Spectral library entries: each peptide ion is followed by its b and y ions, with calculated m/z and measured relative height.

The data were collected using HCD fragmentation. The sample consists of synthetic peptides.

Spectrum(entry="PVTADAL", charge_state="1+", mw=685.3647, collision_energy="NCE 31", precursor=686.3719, mz=[132.102, 197.128, 203.139, 298.176, 318.166, 369.213, 484.240, 490.251, 555.277, 589.319], y=[30, 310, 80, 510, 90, 380, 1000, 430, 820, 40], ann=["y1", "b2", "y2", "b3", "y3", "b4", "b5", "y5", "b6", "y6"])

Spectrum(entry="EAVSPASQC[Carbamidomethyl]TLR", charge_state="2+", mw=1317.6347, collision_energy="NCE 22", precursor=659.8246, mz=[175.119, 201.087, 288.203, 300.155, 387.187, 389.251, 466.735, 510.251, 549.281, 555.277, 559.785, 595.303, 642.309, 677.340, 764.372, 770.368, 835.409, 932.462, 1019.494, 1118.562, 1144.530], y=[30, 220, 20, 220, 240, 20, 770, 650, 70, 30, 160, 20, 40, 70, 160, 20, 70, 1000, 550, 60, 20], ann=["y1", "b2", "y2", "b3", "b4", "y3", "y8++", "y9++", "y4", "b6", "y10++", "y11++", "b7", "y5", "y6", "b8", "y7", "y8", "y9", "y10", "b11"])

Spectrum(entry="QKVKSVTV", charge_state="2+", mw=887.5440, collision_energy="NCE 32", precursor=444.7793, mz=[118.086, 219.134, 257.161, 318.202, 356.229, 380.750, 386.240, 405.234, 533.329, 571.356, 632.398, 760.493, 771.472], y=[460, 1000, 30, 30, 80, 40, 160, 20, 220, 30, 340, 60, 60], ann=["y1", "y2", "b2", "y3", "b3", "y7++", "b7++", "y4", "y5", "b5", "y6", "y7", "b7"])